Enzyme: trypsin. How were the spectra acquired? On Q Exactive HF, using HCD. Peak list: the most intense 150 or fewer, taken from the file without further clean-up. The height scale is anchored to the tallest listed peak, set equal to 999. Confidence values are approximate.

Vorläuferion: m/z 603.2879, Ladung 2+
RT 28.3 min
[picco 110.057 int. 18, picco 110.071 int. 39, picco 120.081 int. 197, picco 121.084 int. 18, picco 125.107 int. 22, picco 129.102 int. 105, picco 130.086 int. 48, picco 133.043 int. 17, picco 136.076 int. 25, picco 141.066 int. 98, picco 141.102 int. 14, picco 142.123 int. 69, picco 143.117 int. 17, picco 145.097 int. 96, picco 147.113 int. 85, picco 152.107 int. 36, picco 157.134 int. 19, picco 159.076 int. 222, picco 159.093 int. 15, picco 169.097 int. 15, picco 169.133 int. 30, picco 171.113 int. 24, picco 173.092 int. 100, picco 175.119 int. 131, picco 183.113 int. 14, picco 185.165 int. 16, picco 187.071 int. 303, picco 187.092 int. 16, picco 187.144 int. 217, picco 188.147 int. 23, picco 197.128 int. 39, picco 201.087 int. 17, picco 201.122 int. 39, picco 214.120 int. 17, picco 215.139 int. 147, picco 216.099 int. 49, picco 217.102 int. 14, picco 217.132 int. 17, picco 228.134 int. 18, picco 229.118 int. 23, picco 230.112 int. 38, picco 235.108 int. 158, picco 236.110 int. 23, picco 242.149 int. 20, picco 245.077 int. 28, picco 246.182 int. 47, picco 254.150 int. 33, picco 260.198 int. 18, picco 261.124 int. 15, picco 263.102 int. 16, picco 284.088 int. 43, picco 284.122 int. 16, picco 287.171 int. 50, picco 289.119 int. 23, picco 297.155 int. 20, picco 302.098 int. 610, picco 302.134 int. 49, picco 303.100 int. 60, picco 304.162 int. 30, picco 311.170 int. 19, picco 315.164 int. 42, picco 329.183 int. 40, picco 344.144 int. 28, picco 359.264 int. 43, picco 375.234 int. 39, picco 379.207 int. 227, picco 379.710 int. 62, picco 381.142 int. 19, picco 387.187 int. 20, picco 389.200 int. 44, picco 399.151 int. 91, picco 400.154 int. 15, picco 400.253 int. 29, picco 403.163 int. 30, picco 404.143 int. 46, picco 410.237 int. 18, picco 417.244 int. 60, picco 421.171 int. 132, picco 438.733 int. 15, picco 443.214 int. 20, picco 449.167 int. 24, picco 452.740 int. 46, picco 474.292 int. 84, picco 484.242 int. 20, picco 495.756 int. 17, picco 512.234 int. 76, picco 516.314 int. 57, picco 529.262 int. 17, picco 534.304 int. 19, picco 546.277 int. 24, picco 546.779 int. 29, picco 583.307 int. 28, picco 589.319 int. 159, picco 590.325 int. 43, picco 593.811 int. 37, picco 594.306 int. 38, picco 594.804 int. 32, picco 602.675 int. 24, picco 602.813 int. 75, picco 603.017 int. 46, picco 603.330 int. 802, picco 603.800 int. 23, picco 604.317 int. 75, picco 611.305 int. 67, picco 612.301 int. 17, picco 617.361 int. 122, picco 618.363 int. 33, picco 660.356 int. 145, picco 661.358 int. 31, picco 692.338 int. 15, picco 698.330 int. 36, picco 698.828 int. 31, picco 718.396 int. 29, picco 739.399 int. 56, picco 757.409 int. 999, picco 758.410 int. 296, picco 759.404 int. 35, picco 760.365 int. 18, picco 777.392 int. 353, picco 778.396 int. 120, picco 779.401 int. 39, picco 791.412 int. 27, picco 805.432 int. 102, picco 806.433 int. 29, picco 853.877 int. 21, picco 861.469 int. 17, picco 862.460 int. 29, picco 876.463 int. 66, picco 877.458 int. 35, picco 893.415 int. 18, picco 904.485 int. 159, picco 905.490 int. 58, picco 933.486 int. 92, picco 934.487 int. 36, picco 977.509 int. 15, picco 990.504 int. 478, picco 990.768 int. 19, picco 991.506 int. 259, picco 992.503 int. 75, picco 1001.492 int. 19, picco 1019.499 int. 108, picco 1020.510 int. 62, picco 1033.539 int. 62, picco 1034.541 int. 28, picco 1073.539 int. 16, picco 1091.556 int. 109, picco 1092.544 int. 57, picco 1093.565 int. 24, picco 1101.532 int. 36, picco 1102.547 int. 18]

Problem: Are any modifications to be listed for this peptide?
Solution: Yes: deamidation on N7.

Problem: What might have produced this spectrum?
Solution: GEDFPAN[+0.9840]DIVK
Estimated confidence: 99%
Next best: none found

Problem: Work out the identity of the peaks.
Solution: 120.081: immonium F, 121.084: immonium F iso1, 129.102: y(1)-H2O+, 130.086: y(1)-NH3+, 141.102: int. PA-CO, 147.113: y(1)+, 159.076: a(2)+, 169.097: int. PA, 187.071: b(2)+, 201.122: int. DI-CO, 229.118: int. DI, 235.108: int. DF-CO, 236.110: int. DF-CO iso1, 245.077: int. ED, 246.182: y(2)+, 263.102: int. DF, 284.088: b(3)-H2O+, 284.122: int. PAN[+0.9840], 302.098: b(3)+, 303.100: b(3)+ iso1, 344.144: int. N[+0.9840]DI, 359.264: y(3)+, 379.207: y(7)++, 379.710: y(7)++ iso1, 399.151: int. PAN[+0.9840]D, 400.154: int. PAN[+0.9840]D iso1, 421.171: a(4)+, 443.214: int. N[+0.9840]DIV, 449.167: b(4)+, 452.740: y(8)++, 474.292: y(4)+, 512.234: int. PAN[+0.9840]DI, 589.319: y(5)+, 590.325: y(5)+ iso1, 611.305: int. PAN[+0.9840]DIV, 660.356: y(6)+, 661.358: y(6)+ iso1, 739.399: y(7)-H2O+, 757.409: y(7)+, 758.410: y(7)+ iso1, 904.485: y(8)+, 905.490: y(8)+ iso1, 1001.492: y(9)-H2O+, 1019.499: y(9)+, 1020.510: y(9)+ iso1